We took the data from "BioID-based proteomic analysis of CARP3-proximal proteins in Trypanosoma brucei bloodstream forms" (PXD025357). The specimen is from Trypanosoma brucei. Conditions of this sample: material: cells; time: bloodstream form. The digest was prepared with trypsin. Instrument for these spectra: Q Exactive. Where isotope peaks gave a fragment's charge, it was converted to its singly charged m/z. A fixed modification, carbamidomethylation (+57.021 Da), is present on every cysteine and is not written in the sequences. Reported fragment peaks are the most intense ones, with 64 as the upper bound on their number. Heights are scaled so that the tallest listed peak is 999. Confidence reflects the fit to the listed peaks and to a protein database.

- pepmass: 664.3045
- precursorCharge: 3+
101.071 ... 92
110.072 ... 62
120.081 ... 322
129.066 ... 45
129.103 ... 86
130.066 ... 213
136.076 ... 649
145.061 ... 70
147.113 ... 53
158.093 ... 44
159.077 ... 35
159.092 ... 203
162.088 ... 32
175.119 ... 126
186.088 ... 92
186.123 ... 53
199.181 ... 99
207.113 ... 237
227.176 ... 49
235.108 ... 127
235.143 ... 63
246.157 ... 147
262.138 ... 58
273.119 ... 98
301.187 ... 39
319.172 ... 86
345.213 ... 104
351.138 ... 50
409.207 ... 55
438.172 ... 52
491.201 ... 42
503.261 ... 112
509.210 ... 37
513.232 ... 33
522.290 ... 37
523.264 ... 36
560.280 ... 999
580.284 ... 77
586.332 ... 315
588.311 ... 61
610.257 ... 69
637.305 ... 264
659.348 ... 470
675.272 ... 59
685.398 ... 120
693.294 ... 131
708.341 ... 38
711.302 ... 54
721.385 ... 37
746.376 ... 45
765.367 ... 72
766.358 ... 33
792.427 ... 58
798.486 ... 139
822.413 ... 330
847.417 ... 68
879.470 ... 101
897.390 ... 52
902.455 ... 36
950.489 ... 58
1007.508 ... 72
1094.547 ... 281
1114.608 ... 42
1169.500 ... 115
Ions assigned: a1 101.071, imm F 120.081, imm Y 136.076, y1-NH3 158.093, imm W 159.092, y1 175.119, y4 580.284, y12-H2O^2 765.367, y6 822.413, b10 1169.500
Peptide: QSNNYATGFWKNFEER (confidence 60%) / something unlisted (confidence 40%)
Measured neutral mass: 1989.892 Da